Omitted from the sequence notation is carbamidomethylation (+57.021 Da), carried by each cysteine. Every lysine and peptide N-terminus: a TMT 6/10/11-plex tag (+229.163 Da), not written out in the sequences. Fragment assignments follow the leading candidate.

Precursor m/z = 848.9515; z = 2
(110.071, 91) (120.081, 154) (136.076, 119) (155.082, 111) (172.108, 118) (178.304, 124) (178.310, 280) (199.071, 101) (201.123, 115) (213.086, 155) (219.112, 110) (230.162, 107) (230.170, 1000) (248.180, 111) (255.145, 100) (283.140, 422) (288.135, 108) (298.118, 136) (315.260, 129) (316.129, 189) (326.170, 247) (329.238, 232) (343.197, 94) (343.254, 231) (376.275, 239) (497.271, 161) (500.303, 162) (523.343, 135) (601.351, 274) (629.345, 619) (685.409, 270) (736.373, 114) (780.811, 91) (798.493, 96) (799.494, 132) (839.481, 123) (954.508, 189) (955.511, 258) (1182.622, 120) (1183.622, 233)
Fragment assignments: b1 +V = 329.238 | b3 +NG = 500.303 | b4 +E = 629.345 | b6 +PL = 839.481 | b7 +D = 954.508 | b9 +LD = 1182.622 | y3-18 = 343.197 | y5-18 = 497.271 | a4 = 601.351 | int PGQ = 283.140 | int PLD = 326.170 | whole tag = 230.170
Peptide matches:
* VNGEPLDLDPGQTL (85%)
Formula: C71[13C]4H122N17[15N]O26
Calculated mass: 1695.8882 Da
Mass error: +0.1 ppm
Explained intensity: 47%
Residues the ladder does not order: N2-G3, P5-L6, L8-D9, P10-L14

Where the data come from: Sample origin: Mus musculus. Experimental condition: material: jejunal tissue. Protease: trypsin. Recorded with HCD fragmentation (instrument: Orbitrap Fusion Lumos).